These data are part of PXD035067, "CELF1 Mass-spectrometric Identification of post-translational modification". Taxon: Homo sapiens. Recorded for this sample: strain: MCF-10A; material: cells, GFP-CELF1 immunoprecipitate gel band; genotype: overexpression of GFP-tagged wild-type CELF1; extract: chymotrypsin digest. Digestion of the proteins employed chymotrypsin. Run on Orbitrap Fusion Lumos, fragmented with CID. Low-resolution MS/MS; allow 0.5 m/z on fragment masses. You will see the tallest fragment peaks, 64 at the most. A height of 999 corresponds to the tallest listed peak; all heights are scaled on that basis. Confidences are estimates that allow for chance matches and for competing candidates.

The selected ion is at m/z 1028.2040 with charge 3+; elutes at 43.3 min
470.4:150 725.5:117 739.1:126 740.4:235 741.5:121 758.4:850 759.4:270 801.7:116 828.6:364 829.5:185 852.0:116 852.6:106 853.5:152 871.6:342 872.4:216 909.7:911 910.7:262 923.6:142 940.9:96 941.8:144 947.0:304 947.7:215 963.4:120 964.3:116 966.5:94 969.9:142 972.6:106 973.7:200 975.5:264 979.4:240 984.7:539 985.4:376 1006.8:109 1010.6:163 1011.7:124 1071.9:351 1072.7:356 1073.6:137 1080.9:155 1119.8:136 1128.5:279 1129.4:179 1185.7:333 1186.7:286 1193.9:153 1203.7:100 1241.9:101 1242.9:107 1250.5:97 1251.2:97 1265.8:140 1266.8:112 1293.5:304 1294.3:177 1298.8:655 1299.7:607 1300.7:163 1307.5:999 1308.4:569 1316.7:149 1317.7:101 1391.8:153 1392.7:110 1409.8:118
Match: GLSARDLDELSRYPEDKITPENLPQIL
Match confidence: 98%
Other contenders: none
Modified residues: none
Chemical formula: C135H220N36O46
Explained intensity: 33%
Bonds covered: 12 of 26
From protein: Matrin-3 (MATR3, P43243)
Residues: 116-142
Organism: Homo sapiens
Order taken from the database: G1-L7, E9-Y13, P14-E15, I18-T19, P20-E21, P24-Q25
Peak assignments:
1307.5,b23++
909.7,b16++
984.7,b26+++
828.6,b8 or y21+++
1185.7,y20++
947.0,b25+++
1128.5,y19++
973.7,b17++
1080.9,b19++
1193.9,b21++
470.4,y4
923.6,y8
1265.8,y11
739.1,b13++
852.0,b15++
1266.8,y11 M+1
1250.5,b22++